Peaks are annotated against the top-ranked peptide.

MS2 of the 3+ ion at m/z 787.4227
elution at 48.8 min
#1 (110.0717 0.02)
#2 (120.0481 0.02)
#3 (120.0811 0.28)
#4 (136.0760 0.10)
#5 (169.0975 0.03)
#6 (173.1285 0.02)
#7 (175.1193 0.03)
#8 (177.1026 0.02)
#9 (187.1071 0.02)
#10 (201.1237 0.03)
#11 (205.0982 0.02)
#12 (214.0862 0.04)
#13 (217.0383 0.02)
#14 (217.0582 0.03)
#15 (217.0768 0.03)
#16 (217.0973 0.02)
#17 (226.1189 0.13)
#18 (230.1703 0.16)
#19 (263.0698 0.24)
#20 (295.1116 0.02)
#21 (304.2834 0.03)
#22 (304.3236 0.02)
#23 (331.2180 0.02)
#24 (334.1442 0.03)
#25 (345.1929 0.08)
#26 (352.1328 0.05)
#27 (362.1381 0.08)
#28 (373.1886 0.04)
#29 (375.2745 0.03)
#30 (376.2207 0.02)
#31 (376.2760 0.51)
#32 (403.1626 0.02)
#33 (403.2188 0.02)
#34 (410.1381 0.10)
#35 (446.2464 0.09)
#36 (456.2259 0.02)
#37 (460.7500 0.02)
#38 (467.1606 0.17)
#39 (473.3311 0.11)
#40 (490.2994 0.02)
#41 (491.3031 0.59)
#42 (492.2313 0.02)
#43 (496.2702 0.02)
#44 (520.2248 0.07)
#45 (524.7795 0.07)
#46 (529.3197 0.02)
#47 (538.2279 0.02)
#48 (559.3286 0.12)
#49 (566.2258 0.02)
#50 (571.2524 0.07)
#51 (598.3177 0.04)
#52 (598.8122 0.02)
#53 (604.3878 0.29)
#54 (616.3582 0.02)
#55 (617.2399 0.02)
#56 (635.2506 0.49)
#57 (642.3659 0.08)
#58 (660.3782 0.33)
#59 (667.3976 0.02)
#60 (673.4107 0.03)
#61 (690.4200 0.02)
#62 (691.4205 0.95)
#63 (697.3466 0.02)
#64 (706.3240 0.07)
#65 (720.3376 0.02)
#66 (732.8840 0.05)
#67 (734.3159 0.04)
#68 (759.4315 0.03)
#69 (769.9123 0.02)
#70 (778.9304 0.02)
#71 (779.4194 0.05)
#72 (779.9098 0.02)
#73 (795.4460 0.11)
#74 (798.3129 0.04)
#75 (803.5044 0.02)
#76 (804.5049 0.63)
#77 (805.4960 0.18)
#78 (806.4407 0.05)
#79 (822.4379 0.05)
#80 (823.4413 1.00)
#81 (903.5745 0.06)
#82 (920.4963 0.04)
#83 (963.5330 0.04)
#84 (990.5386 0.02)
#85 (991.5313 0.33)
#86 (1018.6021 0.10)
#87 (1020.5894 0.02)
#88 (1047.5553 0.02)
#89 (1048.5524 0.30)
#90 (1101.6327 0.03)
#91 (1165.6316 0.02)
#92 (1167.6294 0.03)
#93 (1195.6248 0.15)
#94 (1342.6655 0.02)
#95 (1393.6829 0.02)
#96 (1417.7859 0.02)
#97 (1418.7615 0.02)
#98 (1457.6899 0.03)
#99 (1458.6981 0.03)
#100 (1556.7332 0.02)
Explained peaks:
ion	m/z
y1 +K[+229.1629]	376.28
y2 +D	491.30
y3 +I	604.39
y4 +S	691.42
y5 +I	804.50
y6 +V	903.57
y7 +D	1018.60
y8 +M[+15.9949]	1165.63
b1 +[+229.1629]-T	331.22
b2 +D	446.25
b3 +I	559.33
b4 +T	660.38
b5 +Y	823.44
b6 +P	920.50
b7 +A	991.53
b8 +G	1048.55
b9 +F	1195.62
b10 +M[+15.9949]	1342.67
b11 +D	1457.69
y4-H2O	673.41
y8-CH4SO	1101.63
b4-H2O	642.37
b11-CH4SO	1393.68
a5	795.45
a7	963.53
a9	1167.63
int PA	169.10
int IS-CO	173.13
int GF-CO	177.10
int IS	201.12
int GF	205.10
int PAG	226.12
int M[+15.9949]D	263.07
int FM[+15.9949]	295.11
int GFM[+15.9949]	352.13
int M[+15.9949]DV	362.14
int PAGF	373.19
int FM[+15.9949]D	410.14
int GFM[+15.9949]D	467.16
int PAGFM[+15.9949]	520.22
int PAGFM[+15.9949]D	635.25
F immonium	120.08
Y immonium	136.08
cleaved tag	230.17
b11+i	1458.70
Top candidate: [+229.1629]-TDITYPAGFM[+15.9949]DVISIDK[+229.1629] - firm, 99%
Mods: a TMT 6/10/11-plex tag on the N-terminus, oxidation on M10 and a TMT 6/10/11-plex tag on K17; Formula: C101[13C]8H172N20[15N]2O33S; Calculated mass: 2359.2387 Da; Precursor error: +3.2 ppm; Intensity explained: 82%; Species: Rattus norvegicus; Precursor neutral mass: 2359.246 Da; Residues whose order the peaks leave open: none

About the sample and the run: This sample is of Rattus norvegicus origin. Sample details: material: adenohypophysis; multiplexed conditions: negative control and GnRH (gonadorelin) treated. Cleaved with trypsin. Instrument: Q Exactive HF, HCD.